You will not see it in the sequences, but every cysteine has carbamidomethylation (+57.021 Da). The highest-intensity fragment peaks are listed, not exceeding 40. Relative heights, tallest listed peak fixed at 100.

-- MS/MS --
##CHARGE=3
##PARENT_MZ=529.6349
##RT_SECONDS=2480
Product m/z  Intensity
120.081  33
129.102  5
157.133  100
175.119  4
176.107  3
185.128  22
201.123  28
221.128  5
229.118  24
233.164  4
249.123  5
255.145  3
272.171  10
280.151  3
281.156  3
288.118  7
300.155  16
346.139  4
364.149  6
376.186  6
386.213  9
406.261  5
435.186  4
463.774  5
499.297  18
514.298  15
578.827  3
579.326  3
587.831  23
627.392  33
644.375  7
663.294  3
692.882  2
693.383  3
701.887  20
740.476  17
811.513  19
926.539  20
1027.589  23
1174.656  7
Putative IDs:
#1 AIDLFTDAIKLNPR (secure)
Modifications: none
Chemical formula: C72H119N19O21
Error: +0.0 ppm
Explained intensity: 96%
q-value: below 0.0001
Neutral mass: 1585.883 Da
Residues the ladder does not order: A1-I2
Peak annotations:
175.12 y1
272.17 y2
386.21 y3
499.30 y4
627.39 y5
740.48 y6
811.51 y7
406.26 y7 2+
926.54 y8
463.77 y8 2+
1027.59 y9
514.30 y9 2+
1174.66 y10
587.83 y10 2+
644.38 y11 2+
701.89 y12 2+
185.13 b2
300.16 b3
255.15 y2-NH3
578.83 y10-H2O 2+
692.88 y12-H2O 2+
157.13 a2
201.12 int(ID-CO)
221.13 int(FT-CO)
229.12 int(ID)
249.12 int(FT)
288.12 int(TDA)
346.14 int(FTD-H2O)
364.15 int(FTD)
376.19 int(DLF)
435.19 int(FTDA)
120.08 imm(F)
579.33 y10-H2O 2+ iso1
693.38 y12-H2O 2+ iso1

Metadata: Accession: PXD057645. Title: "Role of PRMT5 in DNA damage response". The material is from Homo sapiens. The study examines PRMT5, a symmetric arginine dimethyltransferase, and its interacting nuclear and mitochondrial proteins in human cells, and evaluates arginine methylation of these partners. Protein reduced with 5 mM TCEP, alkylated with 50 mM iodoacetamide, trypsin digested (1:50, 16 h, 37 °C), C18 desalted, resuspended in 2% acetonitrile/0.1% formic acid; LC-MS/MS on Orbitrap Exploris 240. Protein cleavage by trypsin. These are HCD spectra acquired on Orbitrap Exploris 240.